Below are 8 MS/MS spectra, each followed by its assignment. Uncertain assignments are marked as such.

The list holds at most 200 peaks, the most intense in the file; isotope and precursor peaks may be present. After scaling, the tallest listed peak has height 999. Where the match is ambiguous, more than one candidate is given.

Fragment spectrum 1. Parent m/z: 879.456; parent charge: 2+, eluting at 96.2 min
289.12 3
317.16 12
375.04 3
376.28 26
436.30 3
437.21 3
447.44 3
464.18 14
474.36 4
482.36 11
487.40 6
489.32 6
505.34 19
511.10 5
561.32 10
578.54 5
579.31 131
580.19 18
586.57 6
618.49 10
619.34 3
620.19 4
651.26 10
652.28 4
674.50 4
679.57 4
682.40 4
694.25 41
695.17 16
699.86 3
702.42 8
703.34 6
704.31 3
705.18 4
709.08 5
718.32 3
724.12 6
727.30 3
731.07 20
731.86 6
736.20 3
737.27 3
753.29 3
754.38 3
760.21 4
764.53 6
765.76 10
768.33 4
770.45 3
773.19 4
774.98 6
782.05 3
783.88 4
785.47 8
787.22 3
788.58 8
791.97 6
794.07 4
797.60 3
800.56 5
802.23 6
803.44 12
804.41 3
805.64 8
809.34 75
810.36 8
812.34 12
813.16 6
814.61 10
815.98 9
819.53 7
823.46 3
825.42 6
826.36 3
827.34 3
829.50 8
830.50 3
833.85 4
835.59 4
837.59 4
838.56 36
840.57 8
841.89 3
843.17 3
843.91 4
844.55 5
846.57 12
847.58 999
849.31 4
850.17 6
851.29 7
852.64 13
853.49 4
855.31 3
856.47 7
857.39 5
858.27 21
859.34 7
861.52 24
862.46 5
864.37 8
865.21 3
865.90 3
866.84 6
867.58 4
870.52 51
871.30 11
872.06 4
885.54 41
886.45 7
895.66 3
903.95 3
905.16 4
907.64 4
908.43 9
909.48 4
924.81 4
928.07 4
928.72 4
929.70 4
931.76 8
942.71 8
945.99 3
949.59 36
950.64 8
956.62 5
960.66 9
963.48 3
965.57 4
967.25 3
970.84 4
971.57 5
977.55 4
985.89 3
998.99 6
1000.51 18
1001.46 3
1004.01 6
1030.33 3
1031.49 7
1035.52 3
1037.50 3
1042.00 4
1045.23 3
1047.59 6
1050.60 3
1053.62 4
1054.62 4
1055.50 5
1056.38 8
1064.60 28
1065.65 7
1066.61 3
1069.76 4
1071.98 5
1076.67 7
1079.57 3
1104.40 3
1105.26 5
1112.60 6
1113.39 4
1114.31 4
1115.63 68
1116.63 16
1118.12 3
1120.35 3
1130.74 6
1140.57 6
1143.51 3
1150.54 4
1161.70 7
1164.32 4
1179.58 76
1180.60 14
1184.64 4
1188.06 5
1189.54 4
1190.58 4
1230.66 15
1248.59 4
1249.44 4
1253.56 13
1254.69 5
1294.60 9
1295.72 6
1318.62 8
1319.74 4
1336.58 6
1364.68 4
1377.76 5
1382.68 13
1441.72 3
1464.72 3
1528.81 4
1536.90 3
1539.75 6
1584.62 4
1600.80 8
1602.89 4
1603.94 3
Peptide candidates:
* (+229.16)-SFN(+0.98)DDAM(+15.99)LIEK(+229.16), 0.99
Theoretical neutral mass: 1756.8959 Da | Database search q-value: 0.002 | Organism: Homo sapiens | Neutral mass: 1756.897 Da | Order not shown by the fragments: S1-N3, A6-E10
Peak identities: y1 376.28; y6 949.59; y7 1064.60; y8 1179.58; b3 579.31; b4 694.25; b5 809.34; y5-NH3 861.52; precursor-H2O++ 870.52; b3 13C 580.19; b4 13C 695.17; b5 13C 810.36; y5-NH3 13C 862.46; y6 13C 950.64; y7 13C 1065.65; y8 13C 1180.60

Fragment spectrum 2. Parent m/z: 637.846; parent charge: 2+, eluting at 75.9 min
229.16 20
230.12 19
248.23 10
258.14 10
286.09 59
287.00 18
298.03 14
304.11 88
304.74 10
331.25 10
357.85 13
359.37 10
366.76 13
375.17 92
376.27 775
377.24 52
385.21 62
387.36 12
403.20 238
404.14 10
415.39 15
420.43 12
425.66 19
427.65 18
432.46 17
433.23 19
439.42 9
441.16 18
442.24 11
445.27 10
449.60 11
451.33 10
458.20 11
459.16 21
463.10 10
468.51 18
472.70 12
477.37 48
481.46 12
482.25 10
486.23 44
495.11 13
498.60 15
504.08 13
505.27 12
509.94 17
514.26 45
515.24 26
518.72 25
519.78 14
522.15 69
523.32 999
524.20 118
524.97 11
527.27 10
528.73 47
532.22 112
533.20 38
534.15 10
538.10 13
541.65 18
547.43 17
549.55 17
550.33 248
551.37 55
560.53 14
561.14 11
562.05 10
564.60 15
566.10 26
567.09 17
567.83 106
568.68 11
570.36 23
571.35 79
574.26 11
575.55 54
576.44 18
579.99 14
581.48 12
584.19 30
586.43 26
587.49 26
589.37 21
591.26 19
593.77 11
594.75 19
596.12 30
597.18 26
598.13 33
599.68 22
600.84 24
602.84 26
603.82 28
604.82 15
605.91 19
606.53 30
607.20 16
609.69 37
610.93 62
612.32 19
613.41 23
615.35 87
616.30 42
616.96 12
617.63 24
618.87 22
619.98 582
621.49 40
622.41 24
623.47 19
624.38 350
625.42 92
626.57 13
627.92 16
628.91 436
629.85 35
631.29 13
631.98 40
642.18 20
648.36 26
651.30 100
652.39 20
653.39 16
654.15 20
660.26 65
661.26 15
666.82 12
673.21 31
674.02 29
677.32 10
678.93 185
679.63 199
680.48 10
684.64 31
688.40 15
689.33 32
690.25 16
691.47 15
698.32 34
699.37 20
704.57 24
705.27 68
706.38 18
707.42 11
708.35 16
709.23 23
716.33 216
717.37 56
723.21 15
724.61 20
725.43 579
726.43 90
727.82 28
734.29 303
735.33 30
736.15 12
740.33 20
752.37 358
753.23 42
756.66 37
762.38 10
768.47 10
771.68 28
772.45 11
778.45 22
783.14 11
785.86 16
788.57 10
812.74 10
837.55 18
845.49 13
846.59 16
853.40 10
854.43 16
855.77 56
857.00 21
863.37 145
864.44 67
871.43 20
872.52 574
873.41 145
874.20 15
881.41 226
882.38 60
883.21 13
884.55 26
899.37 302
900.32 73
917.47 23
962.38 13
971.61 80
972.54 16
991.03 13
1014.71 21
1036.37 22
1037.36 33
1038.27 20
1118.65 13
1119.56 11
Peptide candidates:
* SSEVFTTFK(+229.16), 0.99
Theoretical neutral mass: 1273.6757 Da | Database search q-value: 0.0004 | Organism: Homo sapiens | Neutral mass: 1273.677 Da | Order not shown by the fragments: S1-E3
Peak identities: y1 376.27; y2 523.32; y3 624.38; y4 725.43; y5 872.52; y6 971.61; b3 304.11; b4 403.20; b5 550.33; b6 651.30; b7 752.37; b8 899.37; b3-H2O 286.09; b4-H2O 385.21; b5-H2O 532.22; b7-H2O 734.29; b8-H2O 881.41; a4 375.17; a8 871.43; precursor-H2O++ 628.91; y1 13C 377.24; b4 13C 404.14; y2 13C 524.20; b5-H2O 13C 533.20; b5 13C 551.37; y3 13C 625.42; b6 13C 652.39; y4 13C 726.43; b7-H2O 13C 735.33; b7 13C 753.23; y5 13C 873.41; b8-H2O 13C 882.38; b8 13C 900.32; y6 13C 972.54

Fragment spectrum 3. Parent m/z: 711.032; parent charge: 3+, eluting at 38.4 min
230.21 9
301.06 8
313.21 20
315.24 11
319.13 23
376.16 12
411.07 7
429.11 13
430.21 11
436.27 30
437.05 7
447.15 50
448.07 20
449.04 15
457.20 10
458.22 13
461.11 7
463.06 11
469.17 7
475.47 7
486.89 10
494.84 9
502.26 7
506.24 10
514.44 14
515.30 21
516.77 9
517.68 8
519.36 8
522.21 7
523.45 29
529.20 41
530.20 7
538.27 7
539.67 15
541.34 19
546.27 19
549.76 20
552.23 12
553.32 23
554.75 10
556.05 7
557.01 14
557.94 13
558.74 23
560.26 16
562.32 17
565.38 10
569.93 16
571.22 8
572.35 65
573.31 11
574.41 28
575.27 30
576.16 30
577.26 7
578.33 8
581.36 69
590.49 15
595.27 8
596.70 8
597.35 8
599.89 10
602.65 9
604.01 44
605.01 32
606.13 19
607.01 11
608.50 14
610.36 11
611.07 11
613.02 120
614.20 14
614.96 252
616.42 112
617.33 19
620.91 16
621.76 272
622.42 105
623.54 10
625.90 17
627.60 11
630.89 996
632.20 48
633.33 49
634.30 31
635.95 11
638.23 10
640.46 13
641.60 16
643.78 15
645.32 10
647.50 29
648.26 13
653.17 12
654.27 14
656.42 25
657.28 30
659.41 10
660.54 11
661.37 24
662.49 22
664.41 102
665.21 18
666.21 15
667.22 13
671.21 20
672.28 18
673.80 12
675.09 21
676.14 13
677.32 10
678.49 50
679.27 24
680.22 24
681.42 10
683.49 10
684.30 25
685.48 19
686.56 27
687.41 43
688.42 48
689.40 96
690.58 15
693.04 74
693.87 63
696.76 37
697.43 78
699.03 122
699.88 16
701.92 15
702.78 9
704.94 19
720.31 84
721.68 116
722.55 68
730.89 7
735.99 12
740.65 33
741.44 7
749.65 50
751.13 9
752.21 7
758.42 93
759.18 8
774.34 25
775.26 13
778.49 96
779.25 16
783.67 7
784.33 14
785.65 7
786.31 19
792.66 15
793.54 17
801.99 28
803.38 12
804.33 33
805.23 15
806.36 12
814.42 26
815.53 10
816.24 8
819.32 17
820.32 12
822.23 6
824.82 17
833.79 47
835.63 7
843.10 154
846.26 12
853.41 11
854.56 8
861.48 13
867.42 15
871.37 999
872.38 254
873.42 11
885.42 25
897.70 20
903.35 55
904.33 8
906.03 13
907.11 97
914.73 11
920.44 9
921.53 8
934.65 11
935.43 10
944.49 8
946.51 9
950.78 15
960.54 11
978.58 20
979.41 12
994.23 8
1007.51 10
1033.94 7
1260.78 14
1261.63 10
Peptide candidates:
* SGSSQELDVK(+229.16)PSASPQER, 0.99
Theoretical neutral mass: 2130.0756 Da | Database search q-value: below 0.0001 | Organism: Homo sapiens | Neutral mass: 2130.074 Da | Order not shown by the fragments: S1-S4, P15-R18
Peak identities: y4 529.20; y5 616.42; y6 687.41; y7 774.34; y8 871.37; y9++ 614.96; y10++ 664.41; y11++ 721.68; y12++ 778.49; y13++ 843.10; y14++ 907.11; b4 319.13; b5 447.15; b6 576.16; b7 689.40; b8 804.33; b9 903.35; b10++ 630.89; b13++ 758.42; b14++ 801.99; b9-H2O 885.42; b10-H2O++ 621.76; b5 13C 448.07; y4 13C 530.20; b6 13C 577.26; y5 13C 617.33; b7 13C 690.58; y7 13C 775.26; b8 13C 805.23; y8 13C 872.38; b9 13C 904.33

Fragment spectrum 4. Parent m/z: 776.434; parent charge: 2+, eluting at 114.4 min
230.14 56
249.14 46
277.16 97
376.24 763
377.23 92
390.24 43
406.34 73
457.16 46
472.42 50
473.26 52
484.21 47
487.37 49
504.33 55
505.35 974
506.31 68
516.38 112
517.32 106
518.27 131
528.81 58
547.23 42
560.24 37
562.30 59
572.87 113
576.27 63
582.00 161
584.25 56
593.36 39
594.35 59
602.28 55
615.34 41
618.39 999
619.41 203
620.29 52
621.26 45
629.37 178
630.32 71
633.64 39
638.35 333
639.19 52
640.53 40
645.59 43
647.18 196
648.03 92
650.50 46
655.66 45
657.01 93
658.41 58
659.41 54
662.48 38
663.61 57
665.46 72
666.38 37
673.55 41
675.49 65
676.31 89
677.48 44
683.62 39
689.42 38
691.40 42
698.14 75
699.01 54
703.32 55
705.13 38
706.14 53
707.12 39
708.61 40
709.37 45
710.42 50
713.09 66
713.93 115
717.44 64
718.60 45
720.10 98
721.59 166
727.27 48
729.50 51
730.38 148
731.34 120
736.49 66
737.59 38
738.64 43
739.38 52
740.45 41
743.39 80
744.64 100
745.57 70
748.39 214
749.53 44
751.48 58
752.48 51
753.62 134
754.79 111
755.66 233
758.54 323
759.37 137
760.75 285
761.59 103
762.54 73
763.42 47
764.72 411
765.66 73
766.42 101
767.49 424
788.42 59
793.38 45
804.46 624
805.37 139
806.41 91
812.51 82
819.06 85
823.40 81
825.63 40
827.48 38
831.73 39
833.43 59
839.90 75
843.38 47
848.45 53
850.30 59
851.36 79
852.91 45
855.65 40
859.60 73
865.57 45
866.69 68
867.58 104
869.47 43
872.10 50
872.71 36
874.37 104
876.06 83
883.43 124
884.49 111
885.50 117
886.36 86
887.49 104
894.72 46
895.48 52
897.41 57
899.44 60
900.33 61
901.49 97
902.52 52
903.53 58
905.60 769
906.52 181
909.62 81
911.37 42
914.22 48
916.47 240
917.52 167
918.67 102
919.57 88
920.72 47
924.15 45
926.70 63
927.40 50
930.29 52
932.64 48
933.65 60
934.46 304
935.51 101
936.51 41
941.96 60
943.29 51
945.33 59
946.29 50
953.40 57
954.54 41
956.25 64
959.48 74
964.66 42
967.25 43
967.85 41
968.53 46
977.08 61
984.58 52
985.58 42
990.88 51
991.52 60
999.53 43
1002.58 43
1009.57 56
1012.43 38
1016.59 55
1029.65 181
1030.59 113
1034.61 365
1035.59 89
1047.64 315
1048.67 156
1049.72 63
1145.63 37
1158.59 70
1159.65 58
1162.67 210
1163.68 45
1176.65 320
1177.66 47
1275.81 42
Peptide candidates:
* YLLQETWLEK(+229.16), 0.99
Theoretical neutral mass: 1550.8547 Da | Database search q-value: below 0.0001 | Organism: Homo sapiens | Neutral mass: 1550.853 Da | Order not shown by the fragments: Y1-L2
Peak identities: y1 376.24; y2 505.35; y3 618.39; y4 804.46; y5 905.60; y6 1034.61; y7 1162.67; y7++ 582.00; y8 1275.81; y8++ 638.35; b2 277.16; b3 390.24; b4 518.27; b6 748.39; b7 934.46; b8 1047.64; b9 1176.65; y2-H2O 487.37; y5-H2O 887.49; y6-H2O 1016.59; y7-NH3 1145.63; b5-H2O 629.37; b6-H2O 730.38; b7-H2O 916.47; b8-H2O 1029.65; b9-H2O 1158.59; a2 249.14; precursor-H2O++ 767.49; y1 13C 377.23; y2 13C 506.31; y3 13C 619.41; b6 13C 749.53; y4 13C 805.37; y5 13C 906.52; b7-H2O 13C 917.52; b7 13C 935.51; y6 13C 1035.59; b8 13C 1048.67; y7 13C 1163.68; b9 13C 1177.66

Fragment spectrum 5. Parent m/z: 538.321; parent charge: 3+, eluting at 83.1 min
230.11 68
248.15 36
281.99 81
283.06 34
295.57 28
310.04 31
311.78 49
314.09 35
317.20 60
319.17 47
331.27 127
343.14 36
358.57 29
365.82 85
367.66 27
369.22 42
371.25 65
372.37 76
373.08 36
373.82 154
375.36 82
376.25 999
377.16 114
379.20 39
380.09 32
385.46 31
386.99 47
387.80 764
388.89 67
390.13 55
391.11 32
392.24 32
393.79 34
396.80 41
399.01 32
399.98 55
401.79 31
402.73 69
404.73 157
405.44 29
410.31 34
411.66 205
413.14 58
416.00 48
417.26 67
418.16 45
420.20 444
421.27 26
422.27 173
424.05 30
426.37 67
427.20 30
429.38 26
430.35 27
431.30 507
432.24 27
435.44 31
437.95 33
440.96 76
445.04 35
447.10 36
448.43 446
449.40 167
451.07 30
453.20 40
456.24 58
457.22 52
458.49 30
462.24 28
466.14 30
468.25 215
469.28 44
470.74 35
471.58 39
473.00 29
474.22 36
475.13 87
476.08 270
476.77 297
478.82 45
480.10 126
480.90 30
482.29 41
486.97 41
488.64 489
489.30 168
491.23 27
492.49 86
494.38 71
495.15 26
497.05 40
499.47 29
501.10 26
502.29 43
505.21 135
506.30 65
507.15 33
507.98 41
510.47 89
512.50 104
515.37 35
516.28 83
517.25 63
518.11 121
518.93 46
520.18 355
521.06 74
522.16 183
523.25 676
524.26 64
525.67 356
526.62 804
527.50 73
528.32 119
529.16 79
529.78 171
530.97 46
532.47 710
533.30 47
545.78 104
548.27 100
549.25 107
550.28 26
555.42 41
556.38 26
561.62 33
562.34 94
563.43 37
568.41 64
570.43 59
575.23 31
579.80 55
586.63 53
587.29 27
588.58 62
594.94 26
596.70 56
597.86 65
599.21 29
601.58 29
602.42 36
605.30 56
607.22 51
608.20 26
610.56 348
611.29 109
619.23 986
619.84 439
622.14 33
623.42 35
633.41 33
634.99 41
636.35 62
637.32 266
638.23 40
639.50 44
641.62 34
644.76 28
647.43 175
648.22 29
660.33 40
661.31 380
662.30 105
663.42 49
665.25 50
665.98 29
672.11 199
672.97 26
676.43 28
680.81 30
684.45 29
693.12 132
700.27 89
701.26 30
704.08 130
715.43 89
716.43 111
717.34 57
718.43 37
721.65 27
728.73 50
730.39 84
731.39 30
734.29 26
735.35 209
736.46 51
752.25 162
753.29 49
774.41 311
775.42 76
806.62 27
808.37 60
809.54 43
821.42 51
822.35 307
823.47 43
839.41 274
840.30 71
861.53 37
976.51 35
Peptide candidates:
* K(+229.16)FGVLSDNFK(+229.16), 0.80
* (+229.16)-KFGVLSDNFK(+229.16), 0.15
Organism: Homo sapiens | Neutral mass: 1611.941 Da
Peak identities (top candidate): y1 376.25; y2 523.25; y3 637.32; y4 752.25; y5 839.41; y5++ 420.20; y6++ 476.77; y7++ 526.62; b3 562.34; b4 661.31; b4++ 331.27; b5 774.41; b5++ 387.80; b6++ 431.30; b7 976.51; b7++ 488.64; b9++ 619.23; y4-NH3 735.35; b6-H2O++ 422.27; b2 or y2-H2O 505.21; b8++ or y8-H2O++ 545.78; precursor-H2O+++ 532.47; y1 13C 377.16; y2 13C 524.26; b3 13C 563.43; y3 13C 638.23; b4 13C 662.30; y4-NH3 13C 736.46; y4 13C 753.29; b5 13C 775.42; y5 13C 840.30

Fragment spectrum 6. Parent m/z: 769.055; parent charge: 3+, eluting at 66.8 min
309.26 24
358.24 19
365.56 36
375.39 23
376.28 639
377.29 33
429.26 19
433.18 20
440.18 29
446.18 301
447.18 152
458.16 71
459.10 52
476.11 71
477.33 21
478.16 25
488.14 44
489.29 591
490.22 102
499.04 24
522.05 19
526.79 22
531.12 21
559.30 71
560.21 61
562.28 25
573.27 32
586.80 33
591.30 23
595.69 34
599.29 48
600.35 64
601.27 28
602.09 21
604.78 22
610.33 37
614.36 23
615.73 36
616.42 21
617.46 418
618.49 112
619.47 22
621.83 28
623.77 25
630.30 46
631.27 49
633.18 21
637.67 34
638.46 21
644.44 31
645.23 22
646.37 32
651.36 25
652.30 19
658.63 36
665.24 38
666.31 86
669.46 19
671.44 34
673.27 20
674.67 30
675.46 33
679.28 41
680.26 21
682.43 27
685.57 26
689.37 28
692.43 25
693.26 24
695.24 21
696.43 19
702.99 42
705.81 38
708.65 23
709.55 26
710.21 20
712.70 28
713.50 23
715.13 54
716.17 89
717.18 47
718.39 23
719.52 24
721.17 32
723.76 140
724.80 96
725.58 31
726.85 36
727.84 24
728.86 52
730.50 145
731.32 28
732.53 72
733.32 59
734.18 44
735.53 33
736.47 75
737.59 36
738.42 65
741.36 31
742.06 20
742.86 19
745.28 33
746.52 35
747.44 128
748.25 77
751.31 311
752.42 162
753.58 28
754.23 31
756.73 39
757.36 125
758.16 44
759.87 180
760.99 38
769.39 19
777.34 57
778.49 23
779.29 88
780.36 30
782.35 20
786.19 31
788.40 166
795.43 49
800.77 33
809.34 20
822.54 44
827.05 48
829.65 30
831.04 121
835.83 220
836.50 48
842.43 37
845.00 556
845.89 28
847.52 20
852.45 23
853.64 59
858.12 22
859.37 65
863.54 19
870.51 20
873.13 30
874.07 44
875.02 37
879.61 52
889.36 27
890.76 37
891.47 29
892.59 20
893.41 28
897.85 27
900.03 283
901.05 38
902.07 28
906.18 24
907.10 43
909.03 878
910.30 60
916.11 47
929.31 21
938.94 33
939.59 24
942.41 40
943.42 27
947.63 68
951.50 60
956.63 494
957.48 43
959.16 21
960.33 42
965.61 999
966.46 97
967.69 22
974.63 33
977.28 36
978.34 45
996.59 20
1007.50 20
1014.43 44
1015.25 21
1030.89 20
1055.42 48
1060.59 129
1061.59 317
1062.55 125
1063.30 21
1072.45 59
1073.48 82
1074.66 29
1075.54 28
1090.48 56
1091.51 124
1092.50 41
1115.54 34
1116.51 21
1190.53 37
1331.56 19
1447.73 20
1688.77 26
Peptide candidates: no confident match
Neutral mass: 2304.143 Da

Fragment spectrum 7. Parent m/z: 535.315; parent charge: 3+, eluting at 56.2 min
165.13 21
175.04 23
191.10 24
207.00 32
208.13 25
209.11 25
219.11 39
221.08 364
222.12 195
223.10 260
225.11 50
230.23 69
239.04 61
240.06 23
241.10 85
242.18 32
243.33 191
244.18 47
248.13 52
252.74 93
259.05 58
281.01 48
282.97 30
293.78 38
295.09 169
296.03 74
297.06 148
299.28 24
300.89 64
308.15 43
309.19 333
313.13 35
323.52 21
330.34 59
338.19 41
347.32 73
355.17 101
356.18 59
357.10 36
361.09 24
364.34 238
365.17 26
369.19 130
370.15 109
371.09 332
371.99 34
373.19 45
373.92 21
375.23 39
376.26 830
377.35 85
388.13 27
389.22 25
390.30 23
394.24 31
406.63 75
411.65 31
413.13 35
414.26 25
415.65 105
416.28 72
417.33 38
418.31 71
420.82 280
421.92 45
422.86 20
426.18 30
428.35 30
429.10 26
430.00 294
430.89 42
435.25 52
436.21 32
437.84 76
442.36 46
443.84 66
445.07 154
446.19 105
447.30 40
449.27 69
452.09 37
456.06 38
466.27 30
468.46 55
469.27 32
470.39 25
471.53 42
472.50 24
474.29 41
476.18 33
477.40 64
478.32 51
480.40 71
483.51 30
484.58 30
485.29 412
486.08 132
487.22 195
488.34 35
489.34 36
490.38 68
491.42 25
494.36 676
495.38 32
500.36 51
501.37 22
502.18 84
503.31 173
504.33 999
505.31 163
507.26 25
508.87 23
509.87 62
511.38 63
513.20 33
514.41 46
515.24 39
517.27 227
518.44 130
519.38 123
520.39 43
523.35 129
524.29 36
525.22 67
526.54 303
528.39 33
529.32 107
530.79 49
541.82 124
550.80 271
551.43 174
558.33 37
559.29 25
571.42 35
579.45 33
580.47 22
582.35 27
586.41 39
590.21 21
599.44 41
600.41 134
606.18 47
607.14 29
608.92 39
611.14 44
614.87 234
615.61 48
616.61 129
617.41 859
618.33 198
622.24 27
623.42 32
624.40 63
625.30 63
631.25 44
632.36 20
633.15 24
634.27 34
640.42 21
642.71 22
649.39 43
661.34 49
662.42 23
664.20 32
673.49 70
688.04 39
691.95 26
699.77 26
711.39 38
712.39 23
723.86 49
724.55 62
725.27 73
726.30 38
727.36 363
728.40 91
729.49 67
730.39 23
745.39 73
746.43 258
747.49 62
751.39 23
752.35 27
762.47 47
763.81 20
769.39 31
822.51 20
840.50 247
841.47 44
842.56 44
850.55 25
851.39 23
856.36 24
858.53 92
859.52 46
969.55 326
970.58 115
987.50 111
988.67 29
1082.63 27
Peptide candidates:
* EEEK(+229.16)LELQK(+229.16), 0.99
Theoretical neutral mass: 1602.9234 Da | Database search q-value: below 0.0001 | Organism: Homo sapiens | Neutral mass: 1602.923 Da | Order not shown by the fragments: none
Peak identities: y1 376.26; y2 504.33; y2++ 252.74; y3 617.41; y3++ 309.19; y4 746.43; b2 259.05; b3 388.13; b4 745.39; b5 858.53; b5++ 430.00; b6 987.50; b6++ 494.36; b7++ 550.80; b8++ 614.87; y2-NH3 487.22; b2-H2O 241.10; b4-H2O 727.36; b4-H2O++ 364.34; b5-H2O 840.50; b5-H2O++ 420.82; b6-H2O++ 485.29; b7-H2O++ 541.82; precursor-H2O+++ 529.32; y1 13C 377.35; y2-NH3 13C 488.34; y2 13C 505.31; y3 13C 618.33; b4-H2O 13C 728.40; y4 13C 747.49; b5-H2O 13C 841.47; b6 13C 988.67

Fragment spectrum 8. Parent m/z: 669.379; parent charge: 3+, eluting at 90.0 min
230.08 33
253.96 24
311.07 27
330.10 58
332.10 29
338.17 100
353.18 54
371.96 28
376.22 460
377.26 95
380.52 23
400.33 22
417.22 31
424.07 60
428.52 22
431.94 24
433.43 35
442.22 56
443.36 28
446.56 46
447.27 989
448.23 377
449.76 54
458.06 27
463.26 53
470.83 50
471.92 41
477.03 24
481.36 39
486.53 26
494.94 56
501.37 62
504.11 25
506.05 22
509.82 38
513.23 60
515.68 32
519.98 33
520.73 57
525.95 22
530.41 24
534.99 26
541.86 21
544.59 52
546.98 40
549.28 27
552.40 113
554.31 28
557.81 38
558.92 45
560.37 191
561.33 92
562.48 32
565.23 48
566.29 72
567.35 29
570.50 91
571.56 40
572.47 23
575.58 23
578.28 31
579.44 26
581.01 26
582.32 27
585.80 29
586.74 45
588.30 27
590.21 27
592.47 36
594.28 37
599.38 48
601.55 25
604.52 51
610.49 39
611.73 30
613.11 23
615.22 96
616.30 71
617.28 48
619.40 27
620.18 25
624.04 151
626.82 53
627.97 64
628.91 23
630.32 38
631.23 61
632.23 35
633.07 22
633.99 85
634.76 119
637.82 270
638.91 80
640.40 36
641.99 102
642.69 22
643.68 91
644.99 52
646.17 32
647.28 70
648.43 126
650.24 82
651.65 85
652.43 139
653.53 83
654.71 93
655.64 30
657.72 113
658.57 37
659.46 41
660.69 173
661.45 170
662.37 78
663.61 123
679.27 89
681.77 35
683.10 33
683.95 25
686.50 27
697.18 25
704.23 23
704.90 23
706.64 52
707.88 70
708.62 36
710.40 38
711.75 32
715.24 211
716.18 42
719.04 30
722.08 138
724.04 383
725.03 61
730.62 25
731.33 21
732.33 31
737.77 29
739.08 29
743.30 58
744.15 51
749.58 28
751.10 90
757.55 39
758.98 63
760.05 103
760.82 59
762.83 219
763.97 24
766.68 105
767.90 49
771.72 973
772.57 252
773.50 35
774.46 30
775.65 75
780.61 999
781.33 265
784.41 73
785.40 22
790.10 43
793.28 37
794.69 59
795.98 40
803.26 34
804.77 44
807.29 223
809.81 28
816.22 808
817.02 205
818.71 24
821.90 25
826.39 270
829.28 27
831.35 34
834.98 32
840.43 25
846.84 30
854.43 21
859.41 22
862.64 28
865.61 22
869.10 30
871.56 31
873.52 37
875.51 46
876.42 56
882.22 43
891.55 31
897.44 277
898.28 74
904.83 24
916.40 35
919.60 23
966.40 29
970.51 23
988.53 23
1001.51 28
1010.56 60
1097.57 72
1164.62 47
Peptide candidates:
* DMESPTK(+229.16)LDVTLAK(+229.16), 0.99
Theoretical neutral mass: 2005.1171 Da | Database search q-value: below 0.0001 | Organism: Homo sapiens | Neutral mass: 2005.115 Da | Order not shown by the fragments: D1-L8, V10-T11, A13-K14
Peak identities: y2 447.27; y3 560.37; y6 875.51; b9++ 624.04; b12++ 780.61; y1 or b3 376.22; b11++ or y9++ 724.04; y11++ or b13++ 816.22; precursor-H2O+++ 663.61; y2 13C 448.23; y3 13C 561.33

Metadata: Sample from Homo sapiens. Conditions of this sample: strain: SH-SY5Y; material: cell lysate; extract: streptavidin enrichment of probe-labelled proteins. The digestion used trypsin. Spectra were acquired by CID fragmentation; the instrument was Orbitrap Fusion Lumos. Low-resolution MS/MS; allow 0.5 m/z on fragment masses.